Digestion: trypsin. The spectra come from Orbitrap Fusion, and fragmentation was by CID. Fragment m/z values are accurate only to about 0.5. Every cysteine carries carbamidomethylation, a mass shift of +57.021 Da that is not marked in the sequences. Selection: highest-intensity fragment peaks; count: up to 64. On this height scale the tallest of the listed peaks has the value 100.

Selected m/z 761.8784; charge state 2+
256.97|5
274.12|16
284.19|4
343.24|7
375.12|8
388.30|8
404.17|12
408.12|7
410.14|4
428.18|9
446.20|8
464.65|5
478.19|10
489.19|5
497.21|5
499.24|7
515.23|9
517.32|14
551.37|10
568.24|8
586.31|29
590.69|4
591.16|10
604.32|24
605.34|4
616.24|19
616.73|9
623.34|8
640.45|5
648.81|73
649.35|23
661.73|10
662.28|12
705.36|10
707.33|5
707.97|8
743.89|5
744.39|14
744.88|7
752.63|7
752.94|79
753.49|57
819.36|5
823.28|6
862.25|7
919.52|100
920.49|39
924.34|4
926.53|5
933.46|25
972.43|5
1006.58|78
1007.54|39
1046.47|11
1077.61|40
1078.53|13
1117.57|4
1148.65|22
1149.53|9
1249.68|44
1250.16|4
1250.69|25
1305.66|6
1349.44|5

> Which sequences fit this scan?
{"ICTAASPEAAYGLAK": "99%"}

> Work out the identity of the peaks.
- b2, 274.12
- b3, 375.12
- y4, 388.30
- b4-18, 428.18
- b4, 446.20
- b5-18, 499.24
- b5, 517.32
- y5, 551.37
- b6-18, 586.31
- b6, 604.32
- y14^2, 705.36
- precursor-18^2, 752.94
- y9, 919.52
- y9 isotope, 920.49
- b10, 972.43
- y10, 1006.58
- y10 isotope, 1007.54
- y11, 1077.61
- y11 isotope, 1078.53
- b11-18, 1117.57
- y12, 1148.65
- y12 isotope, 1149.53
- y13, 1249.68
- b13, 1305.66

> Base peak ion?
The ion at m/z 919.52 is y9, corresponding to the last 9 residues (PEAAYGLAK), charge 1+.

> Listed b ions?
b2, b3, b4, b5, b6, b10 and b13.

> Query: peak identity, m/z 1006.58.
m/z 1006.58 = y10; the last 10 residues (SPEAAYGLAK), charge 1+.

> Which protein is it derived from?
Transketolase-like pyrimidine-binding domain-containing protein (AB1Y20_007829, A0AB34ISY3), residues 609 to 623.